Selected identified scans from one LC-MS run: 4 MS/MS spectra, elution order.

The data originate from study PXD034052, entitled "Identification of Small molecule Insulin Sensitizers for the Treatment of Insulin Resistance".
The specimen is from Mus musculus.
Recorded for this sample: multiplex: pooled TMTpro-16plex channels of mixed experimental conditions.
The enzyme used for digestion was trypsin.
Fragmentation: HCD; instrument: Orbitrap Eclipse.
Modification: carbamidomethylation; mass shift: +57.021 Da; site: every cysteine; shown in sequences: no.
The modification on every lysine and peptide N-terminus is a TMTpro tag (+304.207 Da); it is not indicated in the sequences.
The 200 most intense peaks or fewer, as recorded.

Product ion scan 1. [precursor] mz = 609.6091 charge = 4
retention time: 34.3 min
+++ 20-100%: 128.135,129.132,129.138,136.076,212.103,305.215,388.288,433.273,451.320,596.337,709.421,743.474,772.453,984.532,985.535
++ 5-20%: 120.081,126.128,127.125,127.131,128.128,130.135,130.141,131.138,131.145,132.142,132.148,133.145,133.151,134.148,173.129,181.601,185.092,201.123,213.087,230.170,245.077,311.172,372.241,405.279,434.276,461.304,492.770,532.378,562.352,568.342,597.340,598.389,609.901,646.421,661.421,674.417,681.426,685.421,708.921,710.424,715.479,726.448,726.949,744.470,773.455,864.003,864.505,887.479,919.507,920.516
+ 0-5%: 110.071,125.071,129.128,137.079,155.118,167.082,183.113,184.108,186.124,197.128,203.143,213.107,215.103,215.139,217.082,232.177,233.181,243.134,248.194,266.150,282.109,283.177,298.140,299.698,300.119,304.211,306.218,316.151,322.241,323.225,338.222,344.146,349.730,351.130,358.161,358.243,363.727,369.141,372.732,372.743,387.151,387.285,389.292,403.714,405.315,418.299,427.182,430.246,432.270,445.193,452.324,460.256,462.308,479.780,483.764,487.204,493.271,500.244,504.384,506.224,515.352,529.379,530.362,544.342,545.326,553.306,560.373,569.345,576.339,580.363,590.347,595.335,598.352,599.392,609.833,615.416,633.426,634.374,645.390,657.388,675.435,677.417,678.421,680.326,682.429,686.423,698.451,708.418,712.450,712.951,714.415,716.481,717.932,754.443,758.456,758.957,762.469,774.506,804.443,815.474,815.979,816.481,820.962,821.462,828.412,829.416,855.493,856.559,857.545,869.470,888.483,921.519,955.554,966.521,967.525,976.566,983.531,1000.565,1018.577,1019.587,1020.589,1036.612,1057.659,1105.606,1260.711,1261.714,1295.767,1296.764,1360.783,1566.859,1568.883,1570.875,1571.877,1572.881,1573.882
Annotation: 120.081 imm(F), 126.128 tag reporter, 127.125 tag reporter, 127.131 tag reporter, 128.128 tag reporter, 128.135 tag reporter, 129.128 tag reporter, 129.132 tag reporter, 129.138 tag reporter, 130.135 tag reporter, 130.141 tag reporter, 131.138 tag reporter, 131.145 tag reporter, 132.142 tag reporter, 132.148 tag reporter, 133.145 tag reporter, 133.151 tag reporter, 134.148 tag reporter, 136.076 imm(Y), 137.079 imm(Y) 13C, 184.108 int(PN-28), 185.092 int(PD-28), 212.103 int(PN), 213.087 int(PD), 213.107 int(PN) 13C, 282.109 int(PDS-18), 299.698 y2^2, 300.119 int(PDS), 305.215 tag ion, 306.218 tag ion 13C, 311.172 int(PNV), 387.151 int(PDSS), 405.279 a1, 433.273 b1, 434.276 b1 13C, 451.320 y1, 452.324 y1 13C, 483.764 y6-18^2, 492.770 y6^2, 493.271 y6^2 13C, 504.384 int(VK-28), 530.362 int(KP), 532.378 int(VK), 568.342 a2, 569.345 a2 13C, 576.339 y10^3, 596.337 b2, 597.340 b2 13C, 598.389 y2, 599.392 y2 13C, 645.390 int(KPD), 646.421 int(NVK), 681.426 a3, 682.429 a3 13C, 685.421 y3, 686.423 y3 13C, 708.921 y7^2, 709.421 b3, 710.424 b3 13C, 717.932 b7-17^2, 726.448 b7^2, 726.949 b7^2 13C, 743.474 int(PNVK), 754.443 y4-18, 758.456 y8^2, 758.957 y8^2 13C, 772.453 y4, 773.455 y4 13C, 815.474 y9^2, 815.979 y9^2 13C, 816.481 y9^2 13C2, 855.493 y10-17^2, 864.003 y10^2, 864.505 y10^2 13C, 869.470 y5-18, 887.479 y5, 888.483 y5 13C, 920.516 b5, 921.519 b5 13C, 955.554 int(PNVKPD), 966.521 y6-18, 967.525 y6-18 13C, 984.532 y6, 985.535 y6 13C
What it could be:
  QYLPNVKPDSSFK	very high, 99%
Precursor error: +1.3 ppm | Protein's organism: Mus musculus

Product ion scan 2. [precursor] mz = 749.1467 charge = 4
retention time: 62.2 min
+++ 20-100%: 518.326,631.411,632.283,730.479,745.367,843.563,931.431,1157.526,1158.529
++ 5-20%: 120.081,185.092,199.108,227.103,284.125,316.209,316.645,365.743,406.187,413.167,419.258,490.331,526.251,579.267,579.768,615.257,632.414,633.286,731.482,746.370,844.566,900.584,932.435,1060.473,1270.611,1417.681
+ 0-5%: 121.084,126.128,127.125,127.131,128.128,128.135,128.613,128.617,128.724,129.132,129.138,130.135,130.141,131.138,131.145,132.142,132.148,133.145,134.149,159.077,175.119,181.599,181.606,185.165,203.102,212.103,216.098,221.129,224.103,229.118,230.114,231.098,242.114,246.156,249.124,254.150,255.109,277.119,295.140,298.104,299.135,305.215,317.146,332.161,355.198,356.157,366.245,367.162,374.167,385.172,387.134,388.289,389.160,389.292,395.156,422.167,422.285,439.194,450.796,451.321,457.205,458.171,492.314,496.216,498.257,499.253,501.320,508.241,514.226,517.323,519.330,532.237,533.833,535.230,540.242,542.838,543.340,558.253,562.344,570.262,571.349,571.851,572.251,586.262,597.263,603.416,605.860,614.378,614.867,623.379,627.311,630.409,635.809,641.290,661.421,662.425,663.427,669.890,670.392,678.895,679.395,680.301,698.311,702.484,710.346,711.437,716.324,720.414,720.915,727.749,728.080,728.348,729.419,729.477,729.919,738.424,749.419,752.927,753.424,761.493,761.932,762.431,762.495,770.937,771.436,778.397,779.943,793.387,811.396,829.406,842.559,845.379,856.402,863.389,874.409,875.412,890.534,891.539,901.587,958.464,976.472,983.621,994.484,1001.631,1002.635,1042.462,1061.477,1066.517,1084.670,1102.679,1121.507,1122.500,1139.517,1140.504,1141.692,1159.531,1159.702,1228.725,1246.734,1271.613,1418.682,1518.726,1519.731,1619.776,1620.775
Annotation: 120.081 imm(F), 121.084 imm(F) 13C, 126.128 tag reporter, 127.125 tag reporter, 127.131 tag reporter, 128.128 tag reporter, 128.135 tag reporter, 129.132 tag reporter, 129.138 tag reporter, 130.135 tag reporter, 130.141 tag reporter, 131.138 tag reporter, 131.145 tag reporter, 132.142 tag reporter, 132.148 tag reporter, 133.145 tag reporter, 134.149 tag reporter, 159.077 int(GT), 175.119 y1, 185.092 int(TT-18), 199.108 int(PE-28), 203.102 int(TT), 212.103 int(QT-18), 216.098 int(SQ), 221.129 int(TF-28), 227.103 int(PE), 230.114 int(QT), 246.156 y2, 249.124 int(TF), 284.125 int(PEG), 299.135 int(SQT-18), 305.215 tag ion, 316.645 y5^2, 317.146 int(SQT), 374.167 int(TGSQ), 387.134 int(PEC), 389.160 y3-17, 406.187 y3, 413.167 int(PEGE), 419.258 b1, 458.171 int(PECA), 490.331 a2, 518.326 b2, 519.330 b2 13C, 526.251 int(PEGEL), 535.230 y4, 570.262 y10-18^2, 579.267 y10^2, 579.768 y10^2 13C, 603.416 a3, 614.378 b3-17, 615.257 y5-17, 631.411 b3, 632.283 y5, 632.414 b3 13C, 633.286 y5 13C, 635.809 y11^2, 702.484 a4, 730.479 b4, 731.482 b4 13C, 745.367 y6, 746.370 y6 13C, 843.563 b5, 844.566 b5 13C, 856.402 y7-18, 874.409 y7, 875.412 y7 13C, 900.584 b6, 901.587 b6 13C, 931.431 y8, 932.435 y8 13C, 983.621 b7-18, 1001.631 b7, 1002.635 b7 13C, 1042.462 y9-18, 1060.473 y9, 1061.477 y9 13C, 1084.670 b8-18, 1102.679 b8, 1139.517 y10-18, 1140.504 y10-17, 1141.692 b9-18, 1157.526 y10, 1158.529 y10 13C, 1159.531 y10 13C2, 1159.702 b9, 1228.725 b10-18, 1246.734 b10, 1270.611 y11, 1271.613 y11 13C, 1417.681 y12, 1418.682 y12 13C, 1518.726 y13, 1519.731 y13 13C, 1619.776 y14, 1620.775 y14 13C
What it could be:
  NVLVIGTTGSQTTFLPEGELPECAR	very high, 99%
Precursor error: +2.6 ppm | Protein's organism: Mus musculus

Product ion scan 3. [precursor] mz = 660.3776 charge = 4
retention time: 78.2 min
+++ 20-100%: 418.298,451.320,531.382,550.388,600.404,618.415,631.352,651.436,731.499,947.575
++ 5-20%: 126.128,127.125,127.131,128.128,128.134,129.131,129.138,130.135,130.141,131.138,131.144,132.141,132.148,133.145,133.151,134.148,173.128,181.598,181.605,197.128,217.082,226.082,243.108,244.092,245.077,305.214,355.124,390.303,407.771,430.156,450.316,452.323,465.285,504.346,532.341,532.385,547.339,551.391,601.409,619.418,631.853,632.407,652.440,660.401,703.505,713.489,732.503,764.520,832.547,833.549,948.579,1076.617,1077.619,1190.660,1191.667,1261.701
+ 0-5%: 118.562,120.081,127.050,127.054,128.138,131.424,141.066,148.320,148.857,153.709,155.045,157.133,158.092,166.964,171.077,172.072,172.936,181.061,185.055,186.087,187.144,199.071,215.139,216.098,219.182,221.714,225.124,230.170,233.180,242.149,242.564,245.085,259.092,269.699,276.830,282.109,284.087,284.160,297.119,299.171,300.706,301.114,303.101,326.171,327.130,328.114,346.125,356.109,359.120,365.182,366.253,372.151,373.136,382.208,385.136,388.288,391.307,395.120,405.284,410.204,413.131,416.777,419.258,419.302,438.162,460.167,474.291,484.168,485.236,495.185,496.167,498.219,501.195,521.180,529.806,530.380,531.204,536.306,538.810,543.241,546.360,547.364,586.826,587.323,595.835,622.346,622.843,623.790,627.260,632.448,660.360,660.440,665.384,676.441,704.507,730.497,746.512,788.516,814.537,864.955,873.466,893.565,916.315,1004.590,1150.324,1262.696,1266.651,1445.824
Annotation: 126.128 tag reporter, 127.125 tag reporter, 127.131 tag reporter, 128.128 tag reporter, 128.134 tag reporter, 128.138 tag reporter, 129.131 tag reporter, 129.138 tag reporter, 130.135 tag reporter, 130.141 tag reporter, 131.138 tag reporter, 131.144 tag reporter, 132.141 tag reporter, 132.148 tag reporter, 133.145 tag reporter, 133.151 tag reporter, 134.148 tag reporter, 158.092 int(NA-28), 172.072 int(GN), 186.087 int(NA), 187.144 int(LT-28), 197.128 int(LT-18), 199.071 int(TD-18), 215.139 int(LT), 216.098 int(EN-28), 217.082 int(TD), 226.082 int(EN-18), 242.149 int(LAG), 243.108 int(AGN), 244.092 int(EN), 245.077 int(DE), 259.092 int(EE), 299.171 int(NAL), 301.114 int(GNE), 305.214 tag ion, 328.114 int(TDE-18), 346.125 int(TDE), 355.124 int(NEE-18), 359.120 int(DEN), 372.151 int(AGNE), 373.136 int(NEE), 390.303 a1, 391.307 a1 13C, 418.298 b1, 419.302 b1 13C, 430.156 int(DENA), 451.320 y1, 452.323 y1 13C, 460.167 int(TDEN), 531.382 b2, 532.385 b2 13C, 550.388 y2, 551.391 y2 13C, 600.404 b3-18, 601.409 b3-18 13C, 618.415 b3, 619.418 b3 13C, 651.436 y3, 652.440 y3 13C, 703.505 a4, 704.507 a4 13C, 713.489 b4-18, 731.499 b4, 732.503 b4 13C, 746.512 y4-18, 764.520 y4, 814.537 b5-18, 832.547 b5, 833.549 b5 13C, 893.565 y5, 947.575 b6, 948.579 b6 13C, 1004.590 y6-18, 1076.617 b7, 1077.619 b7 13C, 1190.660 b8, 1191.667 b8 13C, 1261.701 b9, 1262.696 b9 13C, 1445.824 b11
What it could be:
  LISLTDENALAGNEELTVK	very high, 99%
Precursor error: +3.4 ppm | Protein's organism: Mus musculus

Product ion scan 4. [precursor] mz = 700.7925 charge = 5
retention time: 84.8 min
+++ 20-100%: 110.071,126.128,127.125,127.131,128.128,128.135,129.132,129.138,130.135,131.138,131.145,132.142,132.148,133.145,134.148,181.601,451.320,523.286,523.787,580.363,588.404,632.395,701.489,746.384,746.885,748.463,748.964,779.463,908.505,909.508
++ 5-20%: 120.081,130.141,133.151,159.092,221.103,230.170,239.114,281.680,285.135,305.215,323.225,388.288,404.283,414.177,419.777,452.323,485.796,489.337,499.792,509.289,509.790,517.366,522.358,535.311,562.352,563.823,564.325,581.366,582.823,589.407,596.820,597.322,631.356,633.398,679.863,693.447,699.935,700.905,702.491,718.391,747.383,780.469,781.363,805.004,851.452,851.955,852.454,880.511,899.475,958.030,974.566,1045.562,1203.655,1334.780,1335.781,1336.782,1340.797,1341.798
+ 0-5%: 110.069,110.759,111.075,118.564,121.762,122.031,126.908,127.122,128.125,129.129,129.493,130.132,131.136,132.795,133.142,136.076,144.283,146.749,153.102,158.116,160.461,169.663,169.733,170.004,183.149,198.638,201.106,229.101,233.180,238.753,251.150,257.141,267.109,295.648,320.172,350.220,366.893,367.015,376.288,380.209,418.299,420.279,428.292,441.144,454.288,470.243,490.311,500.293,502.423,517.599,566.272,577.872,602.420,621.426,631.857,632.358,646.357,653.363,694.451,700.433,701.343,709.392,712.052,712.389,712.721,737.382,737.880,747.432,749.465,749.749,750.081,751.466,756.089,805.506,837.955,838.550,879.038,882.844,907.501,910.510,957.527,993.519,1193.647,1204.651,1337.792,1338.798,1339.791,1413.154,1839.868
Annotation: 110.071 imm(H), 111.075 imm(H) 13C, 126.128 tag reporter, 127.122 tag reporter, 127.125 tag reporter, 127.131 tag reporter, 128.125 tag reporter, 128.128 tag reporter, 128.135 tag reporter, 129.129 tag reporter, 129.132 tag reporter, 129.138 tag reporter, 130.132 tag reporter, 130.135 tag reporter, 130.141 tag reporter, 131.136 tag reporter, 131.138 tag reporter, 131.145 tag reporter, 132.142 tag reporter, 132.148 tag reporter, 133.142 tag reporter, 133.145 tag reporter, 133.151 tag reporter, 134.148 tag reporter, 136.076 imm(Y), 159.092 imm(W), 281.680 y2-18^2, 305.215 tag ion, 350.220 int(VIH), 418.299 b1, 419.777 b5^2, 420.279 b5^2 13C, 451.320 y1, 452.323 y1 13C, 489.337 b2, 499.792 b6^2, 500.293 b6^2 13C, 535.311 b7^2, 562.352 y2-18, 563.823 b8^2, 564.325 b8^2 13C, 580.363 y2, 581.366 y2 13C, 588.404 b3, 589.407 b3 13C, 679.863 b10-18^2, 693.447 y3, 694.451 y3 13C, 737.382 b11-18^2, 737.880 b11-18^2 13C, 746.384 b11^2, 746.885 b11^2 13C, 747.383 b11^2 13C2, 838.550 b5, 851.452 b13^2, 851.955 b13^2 13C, 852.454 b13^2 13C2, 957.527 b15^2, 958.030 b15^2 13C
What it could be:
  LAVIHCAGYSDPILVHTLWQDIIEK	very high, 99%
Precursor error: +1.9 ppm | Protein's organism: Mus musculus